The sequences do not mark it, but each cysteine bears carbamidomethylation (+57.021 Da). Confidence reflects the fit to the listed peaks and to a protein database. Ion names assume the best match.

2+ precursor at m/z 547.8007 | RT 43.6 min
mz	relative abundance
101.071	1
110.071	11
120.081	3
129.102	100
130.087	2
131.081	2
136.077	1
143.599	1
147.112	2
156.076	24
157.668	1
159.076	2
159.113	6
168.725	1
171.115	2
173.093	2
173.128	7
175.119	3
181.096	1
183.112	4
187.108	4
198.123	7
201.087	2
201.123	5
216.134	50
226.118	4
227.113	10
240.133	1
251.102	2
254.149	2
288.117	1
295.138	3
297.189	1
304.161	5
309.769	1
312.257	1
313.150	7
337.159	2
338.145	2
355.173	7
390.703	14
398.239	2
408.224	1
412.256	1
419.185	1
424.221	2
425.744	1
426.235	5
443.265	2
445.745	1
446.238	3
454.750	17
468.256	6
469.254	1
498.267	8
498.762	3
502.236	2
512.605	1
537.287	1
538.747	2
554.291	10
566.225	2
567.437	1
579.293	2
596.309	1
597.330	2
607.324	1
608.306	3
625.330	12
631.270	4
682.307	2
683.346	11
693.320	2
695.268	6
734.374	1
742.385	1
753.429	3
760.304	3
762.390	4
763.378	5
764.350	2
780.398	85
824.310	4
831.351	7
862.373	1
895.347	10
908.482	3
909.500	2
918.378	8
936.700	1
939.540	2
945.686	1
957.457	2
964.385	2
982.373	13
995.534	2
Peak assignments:
y1 +H	156.08
y2 +A	227.11
y3 +Q	355.17
y4 +L	468.26
y5 +Q	596.31
y6 +S	683.35
y7 +P	780.40
y7 2+	390.70
y8 2+ +K	454.75
y9 +S	995.53
y9 2+	498.27
b2 +VS	187.11
b4 +KP	412.26
y3-H2O	337.16
y3-NH3	338.15
y5-NH3	579.29
y7-H2O	762.39
y7-NH3	763.38
y8-H2O 2+	445.75
y8-NH3 2+	446.24
b3-H2O	297.19
b8-H2O 2+	425.74
b8-NH3 2+	426.24
a2	159.11
SK-H2O internal	198.12
SK internal	216.13
PSQ-H2O internal	295.14
PSQ internal	313.15
PSQLQ internal	554.29
PSQLQA internal	625.33
Imm-Q	101.07
Imm-H	110.07
Putative peptide: VSKPSQLQAH, very strong, 99%
Mods: none; Formula: C47H79N15O15; Calculated monoisotopic mass: 1093.5880 Da; Mass error: -1.1 ppm; Intensity explained: 55%; Bonds covered: 9 of 9; Order not shown by the fragments: none

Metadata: This one is from Homo sapiens. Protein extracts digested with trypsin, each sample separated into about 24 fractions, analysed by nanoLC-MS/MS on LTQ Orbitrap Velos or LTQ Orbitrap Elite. Peptides were fragmented with HCD.